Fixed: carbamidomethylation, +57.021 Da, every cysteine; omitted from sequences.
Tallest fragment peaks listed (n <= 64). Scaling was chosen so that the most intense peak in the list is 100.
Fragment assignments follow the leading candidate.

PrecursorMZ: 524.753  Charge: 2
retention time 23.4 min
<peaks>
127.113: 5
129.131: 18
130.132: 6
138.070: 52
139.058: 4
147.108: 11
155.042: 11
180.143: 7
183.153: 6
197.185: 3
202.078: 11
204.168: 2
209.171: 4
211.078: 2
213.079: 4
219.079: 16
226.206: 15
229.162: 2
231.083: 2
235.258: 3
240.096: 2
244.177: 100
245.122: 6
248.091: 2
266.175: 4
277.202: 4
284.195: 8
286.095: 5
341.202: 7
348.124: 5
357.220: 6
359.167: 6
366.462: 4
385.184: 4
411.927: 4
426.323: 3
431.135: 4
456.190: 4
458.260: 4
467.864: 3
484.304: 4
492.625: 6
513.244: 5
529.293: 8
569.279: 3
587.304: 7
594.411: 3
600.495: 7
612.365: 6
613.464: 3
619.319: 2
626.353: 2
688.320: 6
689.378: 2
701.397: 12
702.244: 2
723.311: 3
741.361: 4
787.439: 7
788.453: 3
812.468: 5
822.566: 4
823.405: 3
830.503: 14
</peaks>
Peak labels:
mz,ion
219.08,b2
701.40,y7
147.11,y1
529.29,y5
348.12,b3
Top candidate: AM(+15.99)ETAGLDPK
Chance of being right: 90%
Calculated monoisotopic mass: 1047.4907 Da | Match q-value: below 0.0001 | Protein: 3-oxoacyl-(Acyl-carrier-protein) synthase 1 KasA (kasA, I7FPP0) | Protein positions: 294-303 | Measured neutral mass: 1047.491 Da

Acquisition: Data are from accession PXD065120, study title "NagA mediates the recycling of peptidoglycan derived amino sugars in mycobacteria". Species of origin: Mycolicibacterium smegmatis. Sample details: material: whole cells; medium: Middlebrook 7H9; time: mid-exponential phase (OD600 0.8); genotype: wild type. Cleavage enzyme: trypsin. For these measurements the instrument was Orbitrap Fusion.